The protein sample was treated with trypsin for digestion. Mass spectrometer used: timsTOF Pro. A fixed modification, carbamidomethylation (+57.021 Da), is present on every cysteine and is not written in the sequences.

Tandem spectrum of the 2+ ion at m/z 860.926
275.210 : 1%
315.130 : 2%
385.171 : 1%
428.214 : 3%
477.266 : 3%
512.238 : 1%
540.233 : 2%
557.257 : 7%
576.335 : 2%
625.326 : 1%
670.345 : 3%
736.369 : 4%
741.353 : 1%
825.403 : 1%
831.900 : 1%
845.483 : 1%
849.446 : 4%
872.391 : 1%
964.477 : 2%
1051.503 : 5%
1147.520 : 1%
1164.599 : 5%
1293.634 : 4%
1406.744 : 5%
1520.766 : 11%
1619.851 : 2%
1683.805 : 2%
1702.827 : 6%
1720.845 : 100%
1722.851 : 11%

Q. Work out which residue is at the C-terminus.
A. Lysine, i.e. K.

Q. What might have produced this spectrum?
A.
1. AENLELSDLCVSDKK 0.99

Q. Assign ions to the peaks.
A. 275.210 is y2+; 315.130 is b3+; 428.214 is b4+; 477.266 is y4+; 540.233 is b5-NH3+; 557.257 is b5+; 576.335 is y5+; 670.345 is b6+; 736.369 is y6+; 825.403 is y14++; 849.446 is y7+; 872.391 is b8+; 964.477 is y8+; 1051.503 is y9+; 1164.599 is y10+; 1293.634 is y11+; 1406.744 is y12+; 1520.766 is y13+; 1720.845 is prec+

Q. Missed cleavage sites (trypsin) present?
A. 1 altogether: after K14.

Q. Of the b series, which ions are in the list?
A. b3, b4, b5, b6 and b8.

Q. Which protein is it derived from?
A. EH domain-binding protein 1 (Ehbp1, Q69ZW3), residues 701 to 715.

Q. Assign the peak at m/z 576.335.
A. m/z 576.335 is due to y5+, that is, the last 5 residues (VSDKK), charge 1+.